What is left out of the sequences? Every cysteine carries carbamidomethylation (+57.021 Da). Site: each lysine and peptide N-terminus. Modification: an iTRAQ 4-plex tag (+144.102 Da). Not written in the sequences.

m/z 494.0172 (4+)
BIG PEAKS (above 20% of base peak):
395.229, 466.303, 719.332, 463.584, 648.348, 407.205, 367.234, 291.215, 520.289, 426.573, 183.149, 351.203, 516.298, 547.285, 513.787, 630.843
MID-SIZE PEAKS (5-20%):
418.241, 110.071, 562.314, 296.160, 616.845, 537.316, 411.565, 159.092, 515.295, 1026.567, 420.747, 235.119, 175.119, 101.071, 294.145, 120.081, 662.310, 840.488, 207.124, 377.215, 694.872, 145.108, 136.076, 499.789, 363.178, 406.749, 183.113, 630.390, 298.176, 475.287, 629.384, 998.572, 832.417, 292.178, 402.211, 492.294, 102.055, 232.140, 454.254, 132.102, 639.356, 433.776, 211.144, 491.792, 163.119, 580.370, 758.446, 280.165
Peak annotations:
imm. Q: 101.071
imm. E: 102.055
imm. H: 110.071
y1: 132.102
imm. Y: 136.076
whole tag: 145.108
imm. W: 159.092
int. PHQ: 363.178
b4^2: 420.747
b8^3: 463.584
b5^2: 513.787
b6^2: 562.314
b2: 580.370
b7^2: 630.843
b8^2: 694.872
b4: 840.488
a5: 998.572
b5: 1026.567
Candidates, best first:
* KYPYWPHQPIENL - 99%
Mods: only the fixed ones | Share of listed intensity explained: 24% | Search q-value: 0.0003 | Taxon: Mus musculus | Order not fixed by the main ion series: K1-Y2, P3-Y4, P9-N12

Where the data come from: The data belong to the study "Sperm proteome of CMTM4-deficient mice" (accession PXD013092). Sample organism: Mus musculus. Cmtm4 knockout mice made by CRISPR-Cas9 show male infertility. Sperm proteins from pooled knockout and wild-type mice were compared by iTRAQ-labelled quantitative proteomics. Recorded for this sample: material: sperm; itraq mix: Cmtm4 knockout and wild type. Protease used: trypsin. Analysis was carried out on Q Exactive.